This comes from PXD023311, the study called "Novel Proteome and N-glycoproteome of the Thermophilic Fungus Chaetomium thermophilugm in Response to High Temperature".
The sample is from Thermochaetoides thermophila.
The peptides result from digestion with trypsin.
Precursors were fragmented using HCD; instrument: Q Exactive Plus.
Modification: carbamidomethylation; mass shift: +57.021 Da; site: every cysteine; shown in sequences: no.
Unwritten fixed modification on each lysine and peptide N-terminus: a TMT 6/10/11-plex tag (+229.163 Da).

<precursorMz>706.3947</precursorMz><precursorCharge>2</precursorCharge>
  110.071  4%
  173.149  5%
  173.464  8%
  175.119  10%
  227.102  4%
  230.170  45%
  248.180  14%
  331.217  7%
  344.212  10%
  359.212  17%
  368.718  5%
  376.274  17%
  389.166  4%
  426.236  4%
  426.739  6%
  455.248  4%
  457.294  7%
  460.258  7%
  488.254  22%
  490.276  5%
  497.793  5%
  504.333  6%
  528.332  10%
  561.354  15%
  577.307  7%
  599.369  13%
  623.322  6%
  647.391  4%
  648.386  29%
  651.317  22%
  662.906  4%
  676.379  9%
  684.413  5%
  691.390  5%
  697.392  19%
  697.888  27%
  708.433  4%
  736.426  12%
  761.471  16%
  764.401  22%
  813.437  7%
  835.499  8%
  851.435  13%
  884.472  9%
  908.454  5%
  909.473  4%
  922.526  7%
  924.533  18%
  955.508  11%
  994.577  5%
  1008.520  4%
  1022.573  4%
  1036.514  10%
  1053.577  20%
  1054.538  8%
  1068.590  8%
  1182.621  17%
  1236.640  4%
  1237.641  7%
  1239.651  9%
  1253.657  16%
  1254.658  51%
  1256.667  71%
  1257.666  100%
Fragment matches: 230.17 whole tag, 648.39 y4+, 697.89 p-H2O++ isotope, 651.32 b3+, 764.40 b4+, 488.25 b2+, 1053.58 y7+, 697.39 p-H2O++, 924.53 y6+, 376.27 y1+, 359.21 b1+, 761.47 y5+, 561.35 y3+, 851.44 b5+, 1036.51 b7+, 460.26 a2+, 331.22 a1+, 623.32 a3+, 504.33 y2+, 908.45 b6+, 1008.52 a7+
Sequences that fit: {"EQ(deam)YLSGQK": "99%"}
Modified residues: deamidation on Q2 | Monoisotopic mass: 1410.7760 Da | Bonds covered: 7 of 7 | Taxon: Chaetomium thermophilum | Neutral mass: 1410.775 Da